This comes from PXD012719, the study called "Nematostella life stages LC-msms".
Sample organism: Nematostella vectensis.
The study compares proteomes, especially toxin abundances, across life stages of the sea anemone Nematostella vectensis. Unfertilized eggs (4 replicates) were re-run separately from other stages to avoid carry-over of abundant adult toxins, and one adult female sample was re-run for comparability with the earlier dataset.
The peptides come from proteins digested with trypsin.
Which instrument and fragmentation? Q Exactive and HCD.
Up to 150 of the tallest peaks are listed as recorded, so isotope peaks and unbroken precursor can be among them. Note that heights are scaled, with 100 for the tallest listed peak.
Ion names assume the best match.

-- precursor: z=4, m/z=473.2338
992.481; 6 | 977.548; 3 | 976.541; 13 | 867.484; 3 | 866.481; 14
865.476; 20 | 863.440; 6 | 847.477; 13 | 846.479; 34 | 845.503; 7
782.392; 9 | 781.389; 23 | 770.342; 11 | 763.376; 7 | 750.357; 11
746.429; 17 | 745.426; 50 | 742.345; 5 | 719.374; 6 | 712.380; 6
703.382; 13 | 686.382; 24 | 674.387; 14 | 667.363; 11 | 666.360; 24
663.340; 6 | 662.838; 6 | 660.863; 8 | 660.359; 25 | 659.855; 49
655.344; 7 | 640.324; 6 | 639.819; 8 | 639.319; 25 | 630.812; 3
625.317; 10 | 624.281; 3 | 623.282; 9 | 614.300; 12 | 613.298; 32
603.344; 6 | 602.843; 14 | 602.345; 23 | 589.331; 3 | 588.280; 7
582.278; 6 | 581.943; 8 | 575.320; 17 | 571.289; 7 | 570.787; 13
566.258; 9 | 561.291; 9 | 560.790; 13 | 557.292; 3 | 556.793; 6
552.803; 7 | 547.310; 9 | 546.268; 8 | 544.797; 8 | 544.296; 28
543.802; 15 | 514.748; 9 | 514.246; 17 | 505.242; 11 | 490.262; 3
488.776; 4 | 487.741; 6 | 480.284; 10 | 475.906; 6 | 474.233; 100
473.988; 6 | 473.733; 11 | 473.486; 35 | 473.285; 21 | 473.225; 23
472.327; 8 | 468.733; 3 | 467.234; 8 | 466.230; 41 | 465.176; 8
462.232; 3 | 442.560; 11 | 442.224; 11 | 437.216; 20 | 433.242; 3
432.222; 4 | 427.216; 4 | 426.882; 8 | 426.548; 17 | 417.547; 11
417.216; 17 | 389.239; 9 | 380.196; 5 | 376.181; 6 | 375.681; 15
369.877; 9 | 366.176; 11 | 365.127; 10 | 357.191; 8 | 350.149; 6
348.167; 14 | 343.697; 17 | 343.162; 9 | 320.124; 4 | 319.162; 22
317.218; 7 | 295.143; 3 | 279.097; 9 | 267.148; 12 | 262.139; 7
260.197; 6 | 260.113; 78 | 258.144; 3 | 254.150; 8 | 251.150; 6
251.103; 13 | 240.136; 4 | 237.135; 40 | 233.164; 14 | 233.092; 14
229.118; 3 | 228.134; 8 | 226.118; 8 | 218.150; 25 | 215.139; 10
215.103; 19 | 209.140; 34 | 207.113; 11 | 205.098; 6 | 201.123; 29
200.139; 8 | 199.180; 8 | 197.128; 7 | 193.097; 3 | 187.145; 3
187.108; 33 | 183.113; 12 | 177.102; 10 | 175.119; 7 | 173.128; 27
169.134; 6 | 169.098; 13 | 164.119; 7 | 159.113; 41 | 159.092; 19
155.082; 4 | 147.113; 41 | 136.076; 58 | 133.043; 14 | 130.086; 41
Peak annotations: 147.113 = y1 +K; 262.139 = y2 +D; 319.162 = y3 +G; 466.230 = y4 +F; 613.298 = y5 +F; 750.357 = y6 +H; 375.681 = y6++; 863.440 = y7 +I; 432.222 = y7++; 992.481 = y8 +E; 560.790 = y9++ +K; 662.838 = y11++ +GF; 442.224 = y11+++; 237.135 = b2 +HV; 366.176 = b3 +E; 437.216 = b4 +A; 566.258 = b5 +E; 623.282 = b6 +G; 770.342 = b7 +F; 514.246 = b9++ +KE; 343.162 = b9+++; 570.787 = b10++ +I; 639.319 = b11++ +H; 426.548 = b11+++; 581.943 = b15+++; 130.086 = y1-NH3; 487.741 = y8-H2O++; 625.317 = y10-H2O++; 348.167 = b3-H2O; 505.242 = b9-H2O++; 630.812 = b11-NH3++; 209.140 = a2; 468.733 = precursor-H2O++++; 320.124 = int FGD; 380.196 = int EIH; 462.232 = int EGFK; 376.181 = y6++ M+1; 426.882 = b11+++ M+1; 427.216 = b11+++ M+2; 442.560 = y11+++ M+1; 467.234 = y4 M+1; 514.748 = b9++ M+1; 561.291 = y9++ M+1; 571.289 = b10++ M+1; 582.278 = b15+++ M+1; 614.300 = y5 M+1; 624.281 = b6 M+1; 639.819 = b11++ M+1; 640.324 = b11++ M+2; 663.340 = y11++ M+1
Top candidate: HVEAEGFKEIHFFGDK
How sure: 0.99
Elemental formula: C88H124N22O25
Backbone bonds with an ion: 14 of 15
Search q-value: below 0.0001
From protein: Phosphomannomutase (NEMVEDRAFT_v1g159761, A7RKH5)
Taxon: Nematostella vectensis
Precursor neutral mass: 1888.906 Da
Stretches of unproven order: H1-V2